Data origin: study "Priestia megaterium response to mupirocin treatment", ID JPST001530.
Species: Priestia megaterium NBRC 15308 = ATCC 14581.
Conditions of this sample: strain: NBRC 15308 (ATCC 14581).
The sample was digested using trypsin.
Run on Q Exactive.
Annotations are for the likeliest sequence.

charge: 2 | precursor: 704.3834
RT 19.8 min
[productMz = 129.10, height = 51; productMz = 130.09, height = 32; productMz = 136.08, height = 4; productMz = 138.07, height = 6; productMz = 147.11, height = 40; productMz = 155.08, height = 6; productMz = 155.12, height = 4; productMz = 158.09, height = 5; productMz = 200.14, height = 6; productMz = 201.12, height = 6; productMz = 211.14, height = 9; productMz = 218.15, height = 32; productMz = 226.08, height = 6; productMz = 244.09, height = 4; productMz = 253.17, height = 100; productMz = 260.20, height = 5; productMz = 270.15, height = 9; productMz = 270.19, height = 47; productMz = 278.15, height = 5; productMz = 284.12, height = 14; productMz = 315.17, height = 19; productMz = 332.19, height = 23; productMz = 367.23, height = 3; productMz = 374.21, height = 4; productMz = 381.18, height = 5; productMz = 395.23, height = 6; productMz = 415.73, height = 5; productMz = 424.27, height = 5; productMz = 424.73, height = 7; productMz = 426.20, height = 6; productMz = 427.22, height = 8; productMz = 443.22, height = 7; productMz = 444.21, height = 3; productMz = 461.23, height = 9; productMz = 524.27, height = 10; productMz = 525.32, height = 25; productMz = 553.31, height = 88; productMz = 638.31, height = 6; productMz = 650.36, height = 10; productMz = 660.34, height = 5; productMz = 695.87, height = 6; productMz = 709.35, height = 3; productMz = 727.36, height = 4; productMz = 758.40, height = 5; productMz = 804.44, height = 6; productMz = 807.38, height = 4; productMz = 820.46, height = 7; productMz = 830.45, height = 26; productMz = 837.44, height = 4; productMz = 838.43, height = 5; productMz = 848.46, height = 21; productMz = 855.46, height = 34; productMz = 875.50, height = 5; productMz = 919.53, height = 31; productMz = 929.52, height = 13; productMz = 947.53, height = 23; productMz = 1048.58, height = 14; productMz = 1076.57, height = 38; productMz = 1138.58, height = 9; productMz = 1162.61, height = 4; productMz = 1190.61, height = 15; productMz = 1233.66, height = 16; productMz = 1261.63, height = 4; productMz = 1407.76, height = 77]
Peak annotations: 147.11 [y1 +K] | 218.15 [y2 +A] | 332.19 [y3 +N] | 461.23 [y4 +E] | 758.40 [y7 +PTV] | 855.46 [y8 +P] | 1138.58 [y11 +PGE] | 270.19 [b2 +LR] | 424.27 [b4 +PG] | 553.31 [b5 +E] | 650.36 [b6 +P] | 374.21 [b7++ +P] | 848.46 [b8 +T] | 424.73 [b8++] | 947.53 [b9 +V] | 1076.57 [b10 +E] | 1190.61 [b11 +N] | 129.10 [y1-H2O] | 130.09 [y1-NH3] | 200.14 [y2-H2O] | 201.12 [y2-NH3] | 315.17 [y3-NH3] | 443.22 [y4-H2O] | 444.21 [y4-NH3] | 837.44 [y8-H2O] | 838.43 [y8-NH3] | 253.17 [b2-NH3] | 830.45 [b8-H2O] | 415.73 [b8-H2O++] | 929.52 [b9-H2O] | 525.32 [a5] | 820.46 [a8] | 919.53 [a9] | 1048.58 [a10] | 695.87 [precursor-NH3++] | 1407.76 [precursor] | 155.08 [int PG] | 226.08 [int EN-H2O] | 244.09 [int EN] | 284.12 [int PGE] | 381.18 [int PGEP] | 395.23 [int PPTV] | 427.22 [int PTVE] | 524.27 [int PPTVE] | 638.31 [int PPTVEN]
Best hit: LRPGEPPTVENAK (confidence 0.99)
Modified residues: none; Elemental formula: C61H102N18O20; Mass error: +0.3 ppm; Share of listed intensity explained: 89%; Bond coverage: 10 of 12; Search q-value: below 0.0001; Protein match: DNA-directed RNA polymerase subunit beta (rpoB, A0A0B6AKT8); Position in protein: 240-252; Observed mass: 1406.752 Da